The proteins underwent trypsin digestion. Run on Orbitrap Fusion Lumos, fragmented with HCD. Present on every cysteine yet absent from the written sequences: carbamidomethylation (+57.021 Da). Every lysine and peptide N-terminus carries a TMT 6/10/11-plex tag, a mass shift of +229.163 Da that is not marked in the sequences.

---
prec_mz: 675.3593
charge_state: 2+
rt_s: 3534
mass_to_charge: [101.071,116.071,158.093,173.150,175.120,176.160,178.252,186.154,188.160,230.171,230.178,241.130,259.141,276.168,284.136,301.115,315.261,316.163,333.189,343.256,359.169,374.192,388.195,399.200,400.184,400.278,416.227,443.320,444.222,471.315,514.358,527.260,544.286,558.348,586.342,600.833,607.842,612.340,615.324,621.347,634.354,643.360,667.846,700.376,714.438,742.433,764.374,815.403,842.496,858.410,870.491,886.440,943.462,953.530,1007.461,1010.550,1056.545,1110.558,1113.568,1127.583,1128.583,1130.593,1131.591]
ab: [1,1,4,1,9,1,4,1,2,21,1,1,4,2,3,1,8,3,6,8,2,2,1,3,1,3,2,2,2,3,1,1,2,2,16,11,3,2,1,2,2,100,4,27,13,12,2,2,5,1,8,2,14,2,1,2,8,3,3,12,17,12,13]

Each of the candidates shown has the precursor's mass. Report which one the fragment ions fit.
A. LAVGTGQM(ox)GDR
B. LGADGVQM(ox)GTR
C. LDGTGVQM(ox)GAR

LGADGVQM(ox)GTR, option B. Matched b and y ions stand at 3 for A, 12 for B and 3 for C.

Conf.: 99%
Matched peaks: 643.36 -> b5; 700.38 -> y7-CH4SO; 230.17 -> intact tag; 586.34 -> b4; 943.46 -> y10-CH4SO; 714.44 -> a6; 742.43 -> b6; 175.12 -> y1; 343.26 -> b1; 1056.55 -> b9-H2O; 315.26 -> a1; 870.49 -> b7; 333.19 -> y3; 842.50 -> a7; 158.09 -> y1-NH3; 259.14 -> y2-NH3; 400.28 -> b2; 471.32 -> b3; 316.16 -> y3-NH3; 886.44 -> y9-CH4SO; 764.37 -> y7; 815.40 -> y8-CH4SO; 953.53 -> b8-CH4SO; 558.35 -> a4; 1010.55 -> b9-CH4SO; 276.17 -> y2; 416.23 -> y4-CH4SO; 443.32 -> a3; 544.29 -> y5-CH4SO; 1007.46 -> y10; 400.18 -> internal-DGVQ; 101.07 -> immonium Q; 301.12 -> internal-GADG